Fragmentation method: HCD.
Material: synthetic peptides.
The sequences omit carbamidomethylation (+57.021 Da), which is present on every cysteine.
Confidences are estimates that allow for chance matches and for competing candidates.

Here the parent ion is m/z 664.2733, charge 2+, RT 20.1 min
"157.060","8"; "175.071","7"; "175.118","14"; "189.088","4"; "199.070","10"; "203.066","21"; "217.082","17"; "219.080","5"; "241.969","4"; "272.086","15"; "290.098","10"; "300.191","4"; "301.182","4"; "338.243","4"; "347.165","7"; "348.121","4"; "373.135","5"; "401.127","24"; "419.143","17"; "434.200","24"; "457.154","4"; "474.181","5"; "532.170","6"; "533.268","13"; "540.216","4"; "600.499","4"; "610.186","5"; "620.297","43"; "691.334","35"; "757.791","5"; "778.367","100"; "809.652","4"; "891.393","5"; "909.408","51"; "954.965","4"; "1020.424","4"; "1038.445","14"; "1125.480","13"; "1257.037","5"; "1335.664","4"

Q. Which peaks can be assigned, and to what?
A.
y1: 175.118
y3: 347.165
y4: 434.200
y5: 533.268
y6: 620.297
y7: 691.334
y8: 778.367
y9: 909.408
y10: 1038.445
y11: 1125.480
b2: 203.066
b3: 290.098
b4: 419.143
y9-H2O: 891.393
b3-H2O: 272.086
b4-H2O: 401.127
b5-H2O: 532.170
a2: 175.071
SE-CO internal: 189.088
SE-H2O internal: 199.070
SE internal: 217.082
MS internal: 219.080
SEM internal: 348.121

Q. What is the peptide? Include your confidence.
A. SDSEMSASVSGDR (0.99)

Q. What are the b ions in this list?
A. b2, b3 and b4.